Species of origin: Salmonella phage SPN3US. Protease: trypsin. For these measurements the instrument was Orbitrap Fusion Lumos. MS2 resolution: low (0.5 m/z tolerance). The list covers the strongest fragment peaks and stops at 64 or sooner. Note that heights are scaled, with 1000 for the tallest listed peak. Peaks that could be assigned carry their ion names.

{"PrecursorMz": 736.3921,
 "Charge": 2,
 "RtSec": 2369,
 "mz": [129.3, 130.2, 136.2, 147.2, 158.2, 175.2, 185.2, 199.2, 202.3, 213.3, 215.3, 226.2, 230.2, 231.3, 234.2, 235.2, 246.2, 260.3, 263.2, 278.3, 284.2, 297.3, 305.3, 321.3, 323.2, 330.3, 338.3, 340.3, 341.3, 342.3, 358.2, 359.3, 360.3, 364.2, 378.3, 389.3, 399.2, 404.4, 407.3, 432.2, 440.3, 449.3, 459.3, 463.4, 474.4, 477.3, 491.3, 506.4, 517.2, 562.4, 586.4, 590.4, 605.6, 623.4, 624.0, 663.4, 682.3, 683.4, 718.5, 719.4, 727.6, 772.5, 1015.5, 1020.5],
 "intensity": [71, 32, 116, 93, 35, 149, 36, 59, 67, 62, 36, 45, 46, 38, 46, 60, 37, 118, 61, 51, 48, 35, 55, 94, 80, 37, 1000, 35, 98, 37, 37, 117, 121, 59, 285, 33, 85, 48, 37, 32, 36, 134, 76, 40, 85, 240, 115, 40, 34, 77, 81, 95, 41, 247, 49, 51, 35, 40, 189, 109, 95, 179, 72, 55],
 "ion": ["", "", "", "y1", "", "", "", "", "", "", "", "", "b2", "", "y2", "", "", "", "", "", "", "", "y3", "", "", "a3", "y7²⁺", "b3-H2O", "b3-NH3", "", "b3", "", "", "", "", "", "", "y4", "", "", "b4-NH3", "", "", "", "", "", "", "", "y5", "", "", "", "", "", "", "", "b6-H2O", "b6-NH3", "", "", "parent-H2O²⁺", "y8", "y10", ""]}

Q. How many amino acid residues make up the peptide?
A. It has 14 residues.

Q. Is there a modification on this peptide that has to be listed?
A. No, there is none to report.

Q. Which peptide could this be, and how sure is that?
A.
* QTQVNEPGTIVASK 99%

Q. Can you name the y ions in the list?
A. y1, y2, y3, y4, y5, y7, y8 and y10.

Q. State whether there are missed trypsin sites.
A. None were missed.

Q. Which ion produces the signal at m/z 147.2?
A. m/z 147.2 = y1; the last residue (K), charge 1+.

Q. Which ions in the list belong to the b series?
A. b2 and b3.